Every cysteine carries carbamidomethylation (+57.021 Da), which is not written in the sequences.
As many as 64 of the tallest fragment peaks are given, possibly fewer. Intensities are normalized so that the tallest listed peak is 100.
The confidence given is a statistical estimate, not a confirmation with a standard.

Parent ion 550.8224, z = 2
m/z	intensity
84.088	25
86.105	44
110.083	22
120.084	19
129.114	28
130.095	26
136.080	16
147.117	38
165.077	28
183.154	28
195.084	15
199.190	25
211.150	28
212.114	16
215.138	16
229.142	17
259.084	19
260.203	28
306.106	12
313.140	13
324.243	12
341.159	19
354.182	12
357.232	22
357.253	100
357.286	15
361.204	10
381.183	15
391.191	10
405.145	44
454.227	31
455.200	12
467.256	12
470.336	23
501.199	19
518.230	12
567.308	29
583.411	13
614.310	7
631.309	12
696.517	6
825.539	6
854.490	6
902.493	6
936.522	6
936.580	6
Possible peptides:
  M[+15.9949]QEILIPLK (very high)
Intensity explained: 42%
Backbone bonds with an ion: 7 of 8
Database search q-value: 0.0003
Protein's organism: Helicobacter pylori
Residues the ladder does not order: M1-Q2
Interpreted peaks: 147.12 -> y1, 259.08 -> b2-NH3, 260.20 -> y2, 357.25 -> y3, 405.15 -> b3, 454.23 -> b4-CH4SO, 470.34 -> y4, 501.20 -> b4-NH3, 518.23 -> b4, 567.31 -> b5-CH4SO, 583.41 -> y5, 631.31 -> b5, 696.52 -> y6, 825.54 -> y7, 936.52 -> b8-H2O, 936.58 -> y8-NH3

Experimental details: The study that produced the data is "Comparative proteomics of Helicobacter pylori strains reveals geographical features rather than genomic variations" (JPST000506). Digest: trypsin.